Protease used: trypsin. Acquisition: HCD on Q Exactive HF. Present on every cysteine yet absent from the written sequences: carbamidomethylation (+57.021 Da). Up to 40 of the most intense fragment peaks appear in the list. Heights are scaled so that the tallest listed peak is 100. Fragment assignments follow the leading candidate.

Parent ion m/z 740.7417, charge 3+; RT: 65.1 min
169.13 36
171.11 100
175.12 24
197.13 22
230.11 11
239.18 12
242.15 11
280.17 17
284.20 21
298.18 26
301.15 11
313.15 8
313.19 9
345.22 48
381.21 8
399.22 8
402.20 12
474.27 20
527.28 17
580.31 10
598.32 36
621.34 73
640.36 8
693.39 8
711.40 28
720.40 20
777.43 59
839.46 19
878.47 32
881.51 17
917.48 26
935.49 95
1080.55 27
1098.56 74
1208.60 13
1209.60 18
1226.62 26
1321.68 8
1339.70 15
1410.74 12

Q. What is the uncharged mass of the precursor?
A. In daltons, 2219.203, from (m/z − 1.00728) × 3.

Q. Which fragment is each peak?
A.
y1 175.12
y3 345.22
y4 474.27
y5 621.34
y6 720.40
y7 777.43
y8 878.47
y9 935.49
y10 1098.56
y11 1226.62
y12 1339.70
y13 1410.74
b2 171.11
b3 284.20
b9 881.51
y9-H2O 917.48
y10-H2O 1080.55
y11-H2O 1208.60
y11-NH3 1209.60
y12-H2O 1321.68
int. PV-CO 169.13
int. PV 197.13
int. TQ 230.11
int. LQ 242.15
int. PVT-H2O 280.17
int. PVT 298.18
int. TQA 301.15
int. QAL 313.19
int. PVTT 399.22
int. TTQA 402.20
int. PVTTQ 527.28
int. PVTTQA 598.32

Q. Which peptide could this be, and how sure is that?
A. AVLPVTTQALQYGTGVFEGIR
Chance of being right: 0.99

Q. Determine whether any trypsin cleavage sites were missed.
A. The peptide contains none.

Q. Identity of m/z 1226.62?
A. The ion y11 gives the peak at m/z 1226.62; it corresponds to the last 11 residues (QYGTGVFEGIR), charge 1+.

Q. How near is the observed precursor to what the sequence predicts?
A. That is an error of +3.7 ppm, since the calculated m/z is 740.7389.

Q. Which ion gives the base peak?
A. At m/z 171.11: b2, corresponding to the first 2 residues (AV), charge 1+.